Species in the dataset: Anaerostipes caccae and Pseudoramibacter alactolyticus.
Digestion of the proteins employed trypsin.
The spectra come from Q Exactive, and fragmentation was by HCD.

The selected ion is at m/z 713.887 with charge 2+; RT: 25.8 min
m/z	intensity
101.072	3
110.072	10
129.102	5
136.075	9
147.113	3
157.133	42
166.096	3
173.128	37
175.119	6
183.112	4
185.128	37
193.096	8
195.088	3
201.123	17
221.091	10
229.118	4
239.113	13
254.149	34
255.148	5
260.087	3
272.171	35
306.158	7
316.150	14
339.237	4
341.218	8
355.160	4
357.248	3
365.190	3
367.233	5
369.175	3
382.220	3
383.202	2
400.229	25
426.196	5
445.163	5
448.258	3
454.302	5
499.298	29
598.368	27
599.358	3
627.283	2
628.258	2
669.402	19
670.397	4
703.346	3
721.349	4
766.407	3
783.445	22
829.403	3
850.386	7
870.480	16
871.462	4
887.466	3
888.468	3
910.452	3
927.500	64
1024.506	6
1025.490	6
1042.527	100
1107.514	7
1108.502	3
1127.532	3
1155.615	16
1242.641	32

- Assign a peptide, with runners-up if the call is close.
  1. ALSIDGSNAVVQPR, probability 99%

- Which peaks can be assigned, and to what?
    101.072 imm Q
  157.133 a2
  173.128 int. LS-28
  175.119 y1
  183.112 int. LS-18
  185.128 b2
  201.123 int. LS
  229.118 int. ID
  254.149 b3-18
  260.087 int. DGS
  272.171 y2
  316.150 int. SID
  367.233 b4-18
  382.220 y3-18
  383.202 y3-17
  400.229 y3
  499.298 y4
  598.368 y5
  669.402 y6
  783.445 y7
  829.403 b9
  870.480 y8
  927.500 y9
  1024.506 y10-18
  1025.490 y10-17
  1042.527 y10
  1242.641 y12